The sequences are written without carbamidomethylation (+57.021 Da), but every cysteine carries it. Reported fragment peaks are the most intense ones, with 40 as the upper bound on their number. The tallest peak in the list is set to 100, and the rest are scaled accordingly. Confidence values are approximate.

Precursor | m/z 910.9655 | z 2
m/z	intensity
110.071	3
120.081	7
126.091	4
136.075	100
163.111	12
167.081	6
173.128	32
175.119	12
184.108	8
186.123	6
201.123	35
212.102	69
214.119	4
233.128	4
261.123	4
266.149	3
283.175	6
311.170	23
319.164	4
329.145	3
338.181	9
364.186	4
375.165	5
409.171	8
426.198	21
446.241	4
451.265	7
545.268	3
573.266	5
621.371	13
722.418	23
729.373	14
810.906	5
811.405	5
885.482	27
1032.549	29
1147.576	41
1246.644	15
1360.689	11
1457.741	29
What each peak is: 175.119 = y1 +R | 338.181 = y2 +Y | 451.265 = y3 +I | 621.371 = y5 +GL | 722.418 = y6 +T | 885.482 = y7 +Y | 1032.549 = y8 +F | 1147.576 = y9 +D | 1246.644 = y10 +V | 1360.689 = y11 +N | 1457.741 = y12 +P | 729.373 = y12(2+) | 810.906 = y13(2+) +Y | 201.123 = b2 +SL | 364.186 = b3 +Y | 173.128 = a2 | 184.108 = internal PN-CO | 186.123 = internal NV-CO | 212.102 = internal PN | 214.119 = internal NV | 233.128 = internal YP-CO | 261.123 = internal YP | 311.170 = internal PNV | 329.145 = internal NVD | 375.165 = internal YPN | 426.198 = internal PNVD | 573.266 = internal PNVDF | 120.081 = immonium F | 136.075 = immonium Y | 811.405 = y13(2+) isotope
Putative peptide: SLYPNVDFYTGLIYR
P(correct): 0.99
Not ruled out: none found
Monoisotopic mass: 1819.9145 Da; Intensity explained: 91%; Cleavages seen: 12 of 14; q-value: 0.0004; From protein: Citrate synthase (citA, Q9R339); Residues: 358-372

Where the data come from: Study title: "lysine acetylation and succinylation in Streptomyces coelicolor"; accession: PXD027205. Sample source (organism): Streptomyces coelicolor. Recorded for this sample: strain: M145; material: mycelium cells; medium: TSB with 50 mM glucose; time: log phase, 2 days. The proteins had been digested by trypsin. Recorded with HCD fragmentation (instrument: Q Exactive HF-X).